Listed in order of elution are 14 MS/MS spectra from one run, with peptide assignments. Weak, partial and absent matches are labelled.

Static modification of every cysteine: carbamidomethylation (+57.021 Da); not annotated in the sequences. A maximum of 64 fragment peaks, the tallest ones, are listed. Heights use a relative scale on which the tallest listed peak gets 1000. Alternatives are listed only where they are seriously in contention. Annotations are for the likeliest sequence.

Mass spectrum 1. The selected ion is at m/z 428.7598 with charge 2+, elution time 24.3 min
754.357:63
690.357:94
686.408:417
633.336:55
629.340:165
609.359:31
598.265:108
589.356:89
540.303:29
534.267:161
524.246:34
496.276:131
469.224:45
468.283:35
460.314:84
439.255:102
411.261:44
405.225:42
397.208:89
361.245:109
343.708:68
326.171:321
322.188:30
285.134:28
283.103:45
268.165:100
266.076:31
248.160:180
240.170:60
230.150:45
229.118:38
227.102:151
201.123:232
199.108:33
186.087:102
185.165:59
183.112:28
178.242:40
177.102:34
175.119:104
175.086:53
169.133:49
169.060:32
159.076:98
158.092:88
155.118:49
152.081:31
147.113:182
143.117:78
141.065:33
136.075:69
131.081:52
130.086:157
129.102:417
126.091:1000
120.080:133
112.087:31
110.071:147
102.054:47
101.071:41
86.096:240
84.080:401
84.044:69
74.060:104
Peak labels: y1 147.11 | y2 248.16 | y3 361.25 | y4 460.31 | y5 589.36 | y6 686.41 | y6²⁺ 343.71 | b2 268.17 | b3 397.21 | b4 496.28 | b5 609.36 | y1-H2O 129.10 | y1-NH3 130.09 | y2-H2O 230.15 | a1 143.12 | a2 240.17 | a4 468.28 | internal PEV 326.17 | internal PEVI 439.26 | internal PEVIT 540.30 | T immonium 74.06 | E-H2O immonium 84.04 | K-NH3 immonium 84.08 | L/I immonium 86.10 | E immonium 102.05
Top hit: [Acetyl]-KPEVITK
Conf.: 80%
Lower-ranked matches: K[Acetyl]PEVITK 10%
The doubt is over which residue is modified.

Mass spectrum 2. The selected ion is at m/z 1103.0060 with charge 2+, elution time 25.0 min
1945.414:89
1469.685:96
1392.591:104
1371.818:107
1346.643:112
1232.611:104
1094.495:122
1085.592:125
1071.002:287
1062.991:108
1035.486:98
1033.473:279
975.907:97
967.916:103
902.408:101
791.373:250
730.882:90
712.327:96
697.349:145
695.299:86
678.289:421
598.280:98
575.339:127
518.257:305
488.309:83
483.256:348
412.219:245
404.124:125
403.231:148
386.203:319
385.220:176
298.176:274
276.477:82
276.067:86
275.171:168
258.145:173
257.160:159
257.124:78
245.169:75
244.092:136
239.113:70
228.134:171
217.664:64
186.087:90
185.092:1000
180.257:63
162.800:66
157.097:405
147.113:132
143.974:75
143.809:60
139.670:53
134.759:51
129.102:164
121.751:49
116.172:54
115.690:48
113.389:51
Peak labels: y1 147.11 | y2 275.17 | y3 403.23 | y4 518.26 | y5 678.29 | y6 791.37 | y8 1033.47 | y10 1232.61 | y11 1346.64 | b2 185.09 | b3 298.18 | b4 412.22 | b5 483.26 | b7 712.33 | y1-H2O 129.10 | y2-H2O 257.16 | y2-NH3 258.15 | y3-H2O 385.22 | y3-NH3 386.20 | y7-NH3 902.41 | b7-NH3 695.30 | a2 157.10 | parent-CH4SO²⁺ 1071.00 | parent-NH3²⁺ 1094.50 | internal NA 186.09 | internal LN 228.13 | internal DQ 244.09 | internal QQ 257.12 | internal CD 276.07 | internal CDQ 404.12
Top hit: [Delta:H(2)C(2)]-SALNANDM[Oxidation]NKANQLCDQQK
Conf.: 90%
Lower-ranked matches: none
Bonds covered: 14 of 18

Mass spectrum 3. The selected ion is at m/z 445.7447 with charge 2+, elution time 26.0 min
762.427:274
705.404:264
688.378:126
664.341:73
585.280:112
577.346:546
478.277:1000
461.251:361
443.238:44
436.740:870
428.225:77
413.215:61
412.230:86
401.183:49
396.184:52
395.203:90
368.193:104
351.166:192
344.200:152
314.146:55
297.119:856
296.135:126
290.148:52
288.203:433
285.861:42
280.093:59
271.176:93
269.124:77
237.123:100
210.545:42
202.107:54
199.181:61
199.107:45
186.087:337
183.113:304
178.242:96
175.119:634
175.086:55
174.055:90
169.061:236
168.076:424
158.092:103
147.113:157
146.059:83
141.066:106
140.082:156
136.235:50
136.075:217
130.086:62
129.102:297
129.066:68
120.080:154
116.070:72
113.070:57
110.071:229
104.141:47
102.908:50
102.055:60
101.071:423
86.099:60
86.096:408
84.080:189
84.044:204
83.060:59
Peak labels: y1 175.12 | y2 288.20 | y3 478.28 | y4 577.35 | y5 705.40 | y6 762.43 | b2 186.09 | b3 314.15 | b4 413.22 | y2-NH3 271.18 | y3-NH3 461.25 | y5-NH3 688.38 | b2-H2O 168.08 | b2-NH3 169.06 | b3-H2O 296.14 | b3-NH3 297.12 | b4-H2O 395.20 | b4-NH3 396.18 | b5-H2O 585.28 | a1 101.07 | a2 158.09 | parent-H2O²⁺ 436.74 | internal VW[Trp->Kynurenin] 290.15 | Q-NH3 immonium 84.04 | L/I immonium 86.10
Top hit: QGQVW[Trp->Kynurenin]IR
Conf.: 90%
Lower-ranked matches: none
Bonds covered: 6 of 6
Protein's organism: Prevotella intermedia

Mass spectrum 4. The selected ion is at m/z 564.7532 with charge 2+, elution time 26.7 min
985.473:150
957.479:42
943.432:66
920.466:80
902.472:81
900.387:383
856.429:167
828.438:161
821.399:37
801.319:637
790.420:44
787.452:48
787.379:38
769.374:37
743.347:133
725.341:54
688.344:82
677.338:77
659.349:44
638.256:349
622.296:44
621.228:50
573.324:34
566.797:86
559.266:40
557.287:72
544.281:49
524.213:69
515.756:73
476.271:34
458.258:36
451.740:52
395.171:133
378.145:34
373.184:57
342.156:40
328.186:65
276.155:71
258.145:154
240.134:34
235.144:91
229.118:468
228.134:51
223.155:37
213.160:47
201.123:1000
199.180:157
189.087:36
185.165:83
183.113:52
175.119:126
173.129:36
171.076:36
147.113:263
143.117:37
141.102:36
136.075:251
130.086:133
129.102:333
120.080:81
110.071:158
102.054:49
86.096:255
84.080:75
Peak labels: y1 175.12 | y3 395.17 | y4 524.21 | y5 638.26 | y6 801.32 | y7 900.39 | b2 229.12 | b3 328.19 | y3-NH3 378.15 | y5-NH3 621.23 | a2 201.12 | internal IV-CO 185.17 | internal IV 213.16 | L/I immonium 86.10 | E immonium 102.05 | Y immonium 136.08
Top hit: DIVYNEGM[Dioxidation]R
Conf.: 85%
Lower-ranked matches: none
Bonds covered: 6 of 8

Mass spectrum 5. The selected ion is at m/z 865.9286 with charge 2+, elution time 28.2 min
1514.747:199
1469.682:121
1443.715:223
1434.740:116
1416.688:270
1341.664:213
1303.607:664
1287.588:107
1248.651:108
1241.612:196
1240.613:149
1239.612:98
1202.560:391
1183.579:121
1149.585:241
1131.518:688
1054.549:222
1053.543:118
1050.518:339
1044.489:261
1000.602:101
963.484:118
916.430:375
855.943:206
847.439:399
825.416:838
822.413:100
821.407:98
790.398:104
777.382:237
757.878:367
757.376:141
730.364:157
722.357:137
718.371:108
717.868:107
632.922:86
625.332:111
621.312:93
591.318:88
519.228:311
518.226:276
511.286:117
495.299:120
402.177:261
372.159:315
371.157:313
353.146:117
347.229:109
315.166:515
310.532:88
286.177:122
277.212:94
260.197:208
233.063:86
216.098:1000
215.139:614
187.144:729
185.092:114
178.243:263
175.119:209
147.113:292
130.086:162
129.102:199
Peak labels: y1 175.12 | y6 730.36 | y8 916.43 | y9 1044.49 | y10 1131.52 | y11 1202.56 | y12 1303.61 | y13 1416.69 | b2 216.10 | b3 315.17 | y12-CH4SO 1239.61 | b5-H2O 511.29 | internal LTA 286.18 | y12-CH4SO+i 1240.61 | y12-CH4SO+2i 1241.61
Top hit: TNVLTASQGEAIM[Oxidation]AH[Oxidation]R
Conf.: 70%
Lower-ranked matches: none

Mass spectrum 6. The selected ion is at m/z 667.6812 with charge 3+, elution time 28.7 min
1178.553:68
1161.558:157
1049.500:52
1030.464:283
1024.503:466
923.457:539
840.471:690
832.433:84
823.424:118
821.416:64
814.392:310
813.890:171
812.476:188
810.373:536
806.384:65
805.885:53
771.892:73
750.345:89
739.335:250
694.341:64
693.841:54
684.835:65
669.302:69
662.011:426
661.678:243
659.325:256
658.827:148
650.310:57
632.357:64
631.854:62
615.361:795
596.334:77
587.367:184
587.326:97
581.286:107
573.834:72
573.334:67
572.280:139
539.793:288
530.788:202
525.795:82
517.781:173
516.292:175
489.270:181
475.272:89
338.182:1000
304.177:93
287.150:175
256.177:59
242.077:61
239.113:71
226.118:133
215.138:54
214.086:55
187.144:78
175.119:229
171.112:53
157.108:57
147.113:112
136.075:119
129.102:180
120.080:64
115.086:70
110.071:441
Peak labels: y1 175.12 | y2 338.18 | y6 739.34 | y7 810.37 | y8 923.46 | y9 1024.50 | y10 1161.56 | y10²⁺ 581.29 | y12²⁺ 693.84 | b2 256.18 | b4 516.29 | b5 615.36 | b7 840.47 | b8²⁺ 489.27 | b9²⁺ 539.79 | b10²⁺ 596.33 | b11²⁺ 631.85 | b15²⁺ 832.43 | y1-H2O 157.11 | y10-H2O²⁺ 572.28 | y12-H2O²⁺ 684.84 | b2-NH3²⁺ 120.08 | b9-H2O²⁺ 530.79 | b10-H2O²⁺ 587.33 | b15-H2O²⁺ 823.42 | a5 587.37 | a7 812.48 | parent-H2O³⁺ 661.68 | parent-NH3³⁺ 662.01 | internal TL-CO 187.14 | internal TL 215.14 | internal PQ 226.12 | internal HT 239.11 | H immonium 110.07 | Y immonium 136.08 | b11²⁺+i 632.36 | y12²⁺+i 694.34
Top hit: RVP[Oxidation]FVPQHTLAANTDYR
Conf.: 75%
Lower-ranked matches: none

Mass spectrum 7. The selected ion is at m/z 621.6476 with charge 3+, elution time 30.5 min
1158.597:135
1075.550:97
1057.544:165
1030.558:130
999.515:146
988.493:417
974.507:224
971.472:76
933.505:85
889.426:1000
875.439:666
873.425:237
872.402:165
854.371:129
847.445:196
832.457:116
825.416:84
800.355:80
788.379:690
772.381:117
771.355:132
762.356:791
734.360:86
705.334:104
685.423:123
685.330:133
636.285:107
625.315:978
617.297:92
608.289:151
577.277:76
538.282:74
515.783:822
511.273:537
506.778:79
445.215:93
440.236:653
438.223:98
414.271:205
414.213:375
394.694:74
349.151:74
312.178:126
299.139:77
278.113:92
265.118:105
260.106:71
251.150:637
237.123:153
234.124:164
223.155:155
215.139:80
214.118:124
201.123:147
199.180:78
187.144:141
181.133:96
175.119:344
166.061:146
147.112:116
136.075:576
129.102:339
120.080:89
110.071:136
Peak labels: nothing assigned
Top hit: no reliable match

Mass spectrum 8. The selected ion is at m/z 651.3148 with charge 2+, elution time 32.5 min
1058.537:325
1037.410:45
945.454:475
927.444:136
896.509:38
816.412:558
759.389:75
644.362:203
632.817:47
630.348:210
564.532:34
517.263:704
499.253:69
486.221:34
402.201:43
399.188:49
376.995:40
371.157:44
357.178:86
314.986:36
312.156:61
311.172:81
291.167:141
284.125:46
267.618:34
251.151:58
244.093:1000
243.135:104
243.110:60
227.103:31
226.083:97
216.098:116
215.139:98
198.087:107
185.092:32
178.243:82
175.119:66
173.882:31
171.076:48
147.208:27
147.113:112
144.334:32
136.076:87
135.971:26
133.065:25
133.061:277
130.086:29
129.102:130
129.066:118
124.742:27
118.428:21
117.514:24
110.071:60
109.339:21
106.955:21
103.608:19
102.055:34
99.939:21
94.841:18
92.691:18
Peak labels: y1 147.11 | y3 291.17 | y5 517.26 | y6 630.35 | y7 759.39 | y8 816.41 | y9 945.45 | y10 1058.54 | b2 244.09 | b3 357.18 | b4 486.22 | y1-H2O 129.10 | y1-NH3 130.09 | y4-H2O 402.20 | y5-H2O 499.25 | y9-H2O 927.44 | b2-H2O 226.08 | a2 216.10 | internal IE-CO 215.14 | internal PE 227.10 | internal IE 243.14 | internal PEG 284.13 | internal PEGS 371.16 | E immonium 102.06
Top hit: N[Deamidated]QIEGELPEGSK
Conf.: 60%
Lower-ranked matches: NQ[Deamidated]IEGELPEGSK 40%
The doubt is over which residue is modified.
Protein's organism: Prevotella intermedia

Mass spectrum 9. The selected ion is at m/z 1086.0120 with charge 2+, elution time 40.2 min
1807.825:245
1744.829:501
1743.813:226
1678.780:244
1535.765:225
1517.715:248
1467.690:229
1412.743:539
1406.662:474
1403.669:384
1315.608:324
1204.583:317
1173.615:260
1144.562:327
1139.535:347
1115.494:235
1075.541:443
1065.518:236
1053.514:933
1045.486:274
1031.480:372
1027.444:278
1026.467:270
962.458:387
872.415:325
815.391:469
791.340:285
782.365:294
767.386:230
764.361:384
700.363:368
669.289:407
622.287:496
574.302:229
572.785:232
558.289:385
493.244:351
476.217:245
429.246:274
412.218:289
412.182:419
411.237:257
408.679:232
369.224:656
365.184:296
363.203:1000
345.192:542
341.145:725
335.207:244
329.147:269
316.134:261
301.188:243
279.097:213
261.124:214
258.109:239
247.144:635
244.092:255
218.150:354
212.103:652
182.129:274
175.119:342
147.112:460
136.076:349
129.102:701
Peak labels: y1 147.11 | y2 218.15 | y3 365.18 | y4 493.24 | y5 622.29 | y7 764.36 | y9 1026.47 | y10 1139.54 | y13 1467.69 | y16 1807.83 | b3 363.20 | b5 574.30 | b9 1031.48 | b10 1144.56 | b10²⁺ 572.79 | b12 1406.66 | y1-H2O 129.10 | y3-CH4SO 301.19 | y4-CH4SO 429.25 | y4-NH3 476.22 | y5-CH4SO 558.29 | y7-CH4SO 700.36 | y8-CH4SO 815.39 | y9-CH4SO 962.46 | y10-CH4SO 1075.54 | y11-CH4SO 1204.58 | y16-CH4SO 1743.81 | b2-H2O 182.13 | b3-H2O 345.19 | a3 335.21 | parent-CH4SO²⁺ 1053.51 | internal N[Deamidated]AA 258.11 | internal EAQ 329.15 | internal PNE 341.15 | internal PNEA 412.18 | internal PNEAQE 669.29 | Y immonium 136.08 | y16-CH4SO+i 1744.83
Top hit: KAYPNEAQELFN[Deamidated]AAEQM[Oxidation]AK with an M+1 precursor
Conf.: 90%
Lower-ranked matches: none
Bonds covered: 11 of 18

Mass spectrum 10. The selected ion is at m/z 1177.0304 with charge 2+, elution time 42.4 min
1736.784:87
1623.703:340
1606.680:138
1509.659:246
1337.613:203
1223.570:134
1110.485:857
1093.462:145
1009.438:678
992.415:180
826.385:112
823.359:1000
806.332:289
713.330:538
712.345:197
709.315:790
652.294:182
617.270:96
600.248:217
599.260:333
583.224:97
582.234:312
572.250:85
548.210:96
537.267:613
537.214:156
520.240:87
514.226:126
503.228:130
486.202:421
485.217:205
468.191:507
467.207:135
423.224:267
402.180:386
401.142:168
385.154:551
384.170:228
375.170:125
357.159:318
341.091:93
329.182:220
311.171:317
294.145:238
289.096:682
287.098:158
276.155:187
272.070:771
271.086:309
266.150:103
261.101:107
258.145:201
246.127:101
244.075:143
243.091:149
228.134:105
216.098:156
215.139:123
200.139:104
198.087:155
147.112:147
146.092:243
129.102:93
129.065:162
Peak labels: nothing assigned
Top hit: no confident match

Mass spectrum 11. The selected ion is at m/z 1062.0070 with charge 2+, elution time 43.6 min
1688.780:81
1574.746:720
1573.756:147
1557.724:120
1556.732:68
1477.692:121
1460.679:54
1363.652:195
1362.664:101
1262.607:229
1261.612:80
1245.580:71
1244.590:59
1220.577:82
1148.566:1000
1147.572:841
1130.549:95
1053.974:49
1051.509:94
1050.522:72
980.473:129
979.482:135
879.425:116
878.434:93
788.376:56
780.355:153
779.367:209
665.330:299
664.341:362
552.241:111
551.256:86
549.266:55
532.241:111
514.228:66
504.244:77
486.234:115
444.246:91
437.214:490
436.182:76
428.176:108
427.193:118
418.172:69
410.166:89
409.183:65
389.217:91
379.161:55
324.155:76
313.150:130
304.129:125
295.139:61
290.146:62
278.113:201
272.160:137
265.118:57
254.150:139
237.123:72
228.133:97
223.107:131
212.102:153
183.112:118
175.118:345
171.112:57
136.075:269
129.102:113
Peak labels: y1 175.12 | y2 290.15 | y3 437.21 | y4 551.26 | y5 664.34 | y6 779.37 | y7 878.43 | y8 979.48 | y9 1050.52 | y10 1147.57 | y11 1262.61 | y12 1363.65 | y13 1477.69 | y14 1574.75 | y15 1688.78 | b2 171.11 | b3 272.16 | b5 549.27 | b12 1245.58 | y10-NH3 1130.55 | y11-H2O 1244.59 | y14-H2O 1556.73 | y14-NH3 1557.72 | b3-H2O 254.15 | b5-NH3 532.24 | internal NP 212.10 | internal LN 228.13 | internal TY-CO 237.12 | internal TY 265.12 | internal YN 278.11 | internal PNT-H2O 295.14 | internal PNT 313.15 | internal TYN 379.16 | internal NPNT 427.19 | internal PNTN[Deamidated] 428.18 | internal GTYN 436.18 | Y immonium 136.08 | y10+i 1148.57
Top hit: IGTYNPNTN[Deamidated]PATVDLNFDR
Conf.: 45%
Lower-ranked matches: IGTYNPN[Deamidated]TNPATVDLNFDR 40%; IGTYNPNTNPATVDLN[Deamidated]FDR 10%
The doubt is over which residue is modified.
Protein's organism: Prevotella intermedia

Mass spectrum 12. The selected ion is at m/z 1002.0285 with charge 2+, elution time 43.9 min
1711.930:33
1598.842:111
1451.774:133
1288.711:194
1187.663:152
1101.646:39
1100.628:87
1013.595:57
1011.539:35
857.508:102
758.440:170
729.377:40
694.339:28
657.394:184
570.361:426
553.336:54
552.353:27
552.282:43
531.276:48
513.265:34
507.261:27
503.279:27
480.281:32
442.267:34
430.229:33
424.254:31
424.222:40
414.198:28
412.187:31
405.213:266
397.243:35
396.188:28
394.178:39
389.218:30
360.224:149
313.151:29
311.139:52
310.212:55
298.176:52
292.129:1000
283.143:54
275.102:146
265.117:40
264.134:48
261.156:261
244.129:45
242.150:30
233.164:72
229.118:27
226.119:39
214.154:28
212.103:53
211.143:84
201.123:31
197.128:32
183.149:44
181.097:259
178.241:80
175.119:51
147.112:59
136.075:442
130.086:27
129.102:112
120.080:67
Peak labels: y1 147.11 | y2 261.16 | y3 360.22 | y5 570.36 | y6 657.39 | y7 758.44 | y8 857.51 | y9 1013.60 | y10 1100.63 | y11 1187.66 | y12 1288.71 | y13 1451.77 | y14 1598.84 | y15 1711.93 | b2 292.13 | b3 405.21 | b4 552.28 | y1-H2O 129.10 | y1-NH3 130.09 | y2-NH3 244.13 | y5-NH3 553.34 | b2-NH3 275.10 | a2 264.13 | internal PI-CO 183.15 | internal VT 201.12 | internal PI 211.14 | internal QI-CO 214.15 | internal QI 242.15 | internal YT 265.12 | internal FY-CO 283.14 | internal SPI 298.18 | internal PIV 310.21 | internal FY 311.14 | internal QIF 389.22 | internal FYT-H2O 394.18 | internal SPIV 397.24 | internal FYT 412.19 | internal IFY 424.22 | internal PIVN 424.25 | internal SSK[Formyl]V 430.23 | F immonium 120.08 | Y immonium 136.08
Top hit: YQIFYTSSK[Formyl]VTSPIVNK
Conf.: 90%
Lower-ranked matches: none
Bonds covered: 14 of 16

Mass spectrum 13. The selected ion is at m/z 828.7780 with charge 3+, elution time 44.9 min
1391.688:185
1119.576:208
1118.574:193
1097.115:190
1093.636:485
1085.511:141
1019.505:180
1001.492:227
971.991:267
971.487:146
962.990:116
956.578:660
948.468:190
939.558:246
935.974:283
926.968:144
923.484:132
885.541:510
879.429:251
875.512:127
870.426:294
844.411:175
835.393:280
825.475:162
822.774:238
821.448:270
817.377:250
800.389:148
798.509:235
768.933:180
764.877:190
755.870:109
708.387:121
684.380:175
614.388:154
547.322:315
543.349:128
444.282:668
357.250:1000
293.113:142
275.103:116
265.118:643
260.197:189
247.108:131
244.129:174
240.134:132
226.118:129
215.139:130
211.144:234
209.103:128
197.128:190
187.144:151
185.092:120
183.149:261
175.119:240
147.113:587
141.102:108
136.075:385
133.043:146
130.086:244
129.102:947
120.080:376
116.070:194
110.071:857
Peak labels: y1 147.11 | y2 260.20 | y3 357.25 | y4 444.28 | y5 543.35 | y6 614.39 | y8 798.51 | y9 885.54 | y10 956.58 | y11 1093.64 | y11²⁺ 547.32 | y15²⁺ 768.93 | y16²⁺ 825.48 | b2 293.11 | b8 948.47 | b9 1019.51 | b10 1118.57 | b12 1391.69 | b13²⁺ 764.88 | b14²⁺ 800.39 | b16²⁺ 879.43 | b17²⁺ 935.97 | b18²⁺ 971.49 | y1-H2O 129.10 | y1-NH3 130.09 | y10-NH3 939.56 | b2-H2O 275.10 | b7-H2O 817.38 | b9-H2O 1001.49 | b13-H2O²⁺ 755.87 | b16-H2O²⁺ 870.43 | b17-H2O²⁺ 926.97 | a2 265.12 | parent-H2O³⁺ 822.77 | internal PL-CO 183.15 | internal SP 185.09 | internal HA 209.10 | internal PL 211.14 | internal DK 244.13 | H immonium 110.07 | C(cam) immonium 133.04 | Y immonium 136.08 | b18²⁺+i 971.99 | b10+i 1119.58
Top hit: EYGE[Methyl]DKVIAVCIHASALAVSPLK
Conf.: 65%
Lower-ranked matches: EYGED[Methyl]KVIAVCIHASALAVSPLK 15%
The doubt is over which residue is modified.

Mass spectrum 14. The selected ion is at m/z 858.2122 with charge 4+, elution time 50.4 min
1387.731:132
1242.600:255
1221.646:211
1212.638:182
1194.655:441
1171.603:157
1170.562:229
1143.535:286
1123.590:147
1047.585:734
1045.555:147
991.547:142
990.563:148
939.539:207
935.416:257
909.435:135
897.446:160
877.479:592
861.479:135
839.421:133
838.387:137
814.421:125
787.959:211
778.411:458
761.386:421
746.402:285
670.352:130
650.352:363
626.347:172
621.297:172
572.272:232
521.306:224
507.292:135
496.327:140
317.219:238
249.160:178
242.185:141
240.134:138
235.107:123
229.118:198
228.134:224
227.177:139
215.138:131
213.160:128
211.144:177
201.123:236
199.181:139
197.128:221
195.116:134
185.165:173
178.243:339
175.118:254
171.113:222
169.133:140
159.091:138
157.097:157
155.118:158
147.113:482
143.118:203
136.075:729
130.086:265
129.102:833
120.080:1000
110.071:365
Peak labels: y1 147.11 | y3 317.22 | y5 521.31 | y6 650.35 | y7 778.41 | y8 877.48 | y9 990.56 | y10 1047.59 | y11 1194.66 | b1 155.12 | b10 1123.59 | b11²⁺ 626.35 | b14²⁺ 787.96 | b17²⁺ 939.54 | y1-H2O 129.10 | y1-NH3 130.09 | y2-H2O 242.19 | y7-NH3 761.39 | b5-NH3 507.29 | b6-NH3 670.35 | b19-NH3²⁺ 1045.56 | internal GL-CO 143.12 | internal GV 157.10 | internal GL 171.11 | internal LV-CO 185.17 | internal LI-CO 199.18 | internal PL 211.14 | internal LV 213.16 | internal LI 227.18 | internal VQ 228.13 | H immonium 110.07 | F immonium 120.08 | Y immonium 136.08
Top hit: [Delta:H(2)C(2)]-KANAIYLEHGKPLIFGVDNEFGLVQEGFGLK
Conf.: 85%
Lower-ranked matches: none
Bonds covered: 14 of 30

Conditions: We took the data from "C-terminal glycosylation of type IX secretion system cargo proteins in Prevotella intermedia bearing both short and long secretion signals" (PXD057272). Sample: Prevotella intermedia ATCC 25611 = DSM 20706. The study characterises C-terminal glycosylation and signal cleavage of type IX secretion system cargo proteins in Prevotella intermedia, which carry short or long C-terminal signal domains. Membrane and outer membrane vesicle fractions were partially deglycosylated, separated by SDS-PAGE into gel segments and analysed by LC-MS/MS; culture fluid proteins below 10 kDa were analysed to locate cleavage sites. Conditions of this sample: strain: ATCC 25611; medium: brain-heart infusion and tryptic soy broth with hemin, vitamin K and cysteine; time: 24 h growth. The protein sample was treated with trypsin for digestion. Analysis was carried out on Orbitrap Fusion Lumos.